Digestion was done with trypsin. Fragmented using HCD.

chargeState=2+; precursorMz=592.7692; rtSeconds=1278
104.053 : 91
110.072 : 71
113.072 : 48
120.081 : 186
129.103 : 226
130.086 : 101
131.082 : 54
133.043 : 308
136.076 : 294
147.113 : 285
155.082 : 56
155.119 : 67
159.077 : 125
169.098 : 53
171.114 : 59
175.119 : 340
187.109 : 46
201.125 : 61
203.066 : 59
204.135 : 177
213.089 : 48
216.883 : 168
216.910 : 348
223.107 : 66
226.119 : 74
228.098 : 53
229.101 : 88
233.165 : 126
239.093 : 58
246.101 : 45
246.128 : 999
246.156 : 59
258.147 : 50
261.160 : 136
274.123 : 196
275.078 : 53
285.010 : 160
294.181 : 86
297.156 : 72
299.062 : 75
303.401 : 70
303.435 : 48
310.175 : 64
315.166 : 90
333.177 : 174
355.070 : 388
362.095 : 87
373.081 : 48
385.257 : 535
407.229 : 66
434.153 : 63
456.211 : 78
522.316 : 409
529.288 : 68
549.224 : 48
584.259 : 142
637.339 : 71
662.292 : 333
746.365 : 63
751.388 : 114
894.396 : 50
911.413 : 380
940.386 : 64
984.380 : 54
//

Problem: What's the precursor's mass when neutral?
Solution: 1183.524 Da, i.e. (m/z − 1.00728) × 2.

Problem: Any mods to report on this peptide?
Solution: Yes: carbamidomethylation on C1 and carbamidomethylation on C3.

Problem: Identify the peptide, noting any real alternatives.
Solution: C[Carbamidomethyl]LC[Carbamidomethyl]NDHPIR
Reliability: 99%

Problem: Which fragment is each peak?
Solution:
m/z 110.072: immonium H
m/z 133.043: a1
m/z 175.119: y1
m/z 246.128: a2
m/z 274.123: b2
m/z 310.175: y5-H2O++
m/z 385.257: y3
m/z 434.153: b3
m/z 456.211: y7++
m/z 522.316: y4
m/z 584.259: precursor-NH3++
m/z 637.339: y5
m/z 751.388: y6
m/z 894.396: y7-NH3
m/z 911.413: y7

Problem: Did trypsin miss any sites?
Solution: Zero.